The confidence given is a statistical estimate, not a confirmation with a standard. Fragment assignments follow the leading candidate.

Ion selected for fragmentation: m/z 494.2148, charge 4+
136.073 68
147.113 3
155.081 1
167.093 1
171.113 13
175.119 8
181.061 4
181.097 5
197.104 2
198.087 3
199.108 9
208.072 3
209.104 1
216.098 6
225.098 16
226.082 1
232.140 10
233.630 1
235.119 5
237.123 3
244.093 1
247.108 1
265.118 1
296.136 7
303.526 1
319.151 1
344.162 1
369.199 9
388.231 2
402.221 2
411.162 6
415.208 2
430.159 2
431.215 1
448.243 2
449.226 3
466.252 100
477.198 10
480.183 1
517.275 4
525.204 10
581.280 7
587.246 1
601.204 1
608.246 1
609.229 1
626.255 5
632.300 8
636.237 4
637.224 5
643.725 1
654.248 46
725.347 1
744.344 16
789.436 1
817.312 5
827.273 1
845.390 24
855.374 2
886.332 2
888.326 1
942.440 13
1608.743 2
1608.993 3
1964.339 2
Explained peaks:
ion	m/z
y1 +R	175.119
y2 +G	232.140
y3 +H	369.199
y4 +P	466.252
y4++	233.630
y5 +D	581.280
y6 +Y	744.344
y7 +T	845.390
y8 +P	942.440
b2 +SH	225.098
b3 +A	296.136
b4 +D	411.162
b5 +N	525.204
b6 +E	654.248
b7 +Y	817.312
y4-H2O	448.243
y4-NH3	449.226
b6-H2O	636.237
b6-NH3	637.224
b8-H2O	886.332
a2	197.104
a6	626.255
int. PT-CO	171.113
int. PT-H2O	181.097
int. SQ-H2O	198.087
int. PT	199.108
int. HA	209.104
int. SQ	216.098
int. NE-H2O	226.082
int. PH	235.119
int. TY-CO	237.123
int. NE	244.093
int. TY-H2O	247.108
int. TY	265.118
int. ADNE	430.159
int. PTYD	477.198
Matches:
#1 SHADNEYSQPTYDPHGR | firm
Mods: none
Monoisotopic mass: 1972.8300 Da
Error: +0.1 ppm
Bonds covered: 14 of 16
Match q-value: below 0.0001
Neutral mass: 1972.830 Da
Residues whose order the peaks leave open: S1-H2, S8-Q9

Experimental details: Source organism: Schistosoma mansoni. The sample: material: esophageal fragment; time: adult, 45 days after mouse infection. The digesting enzyme was trypsin.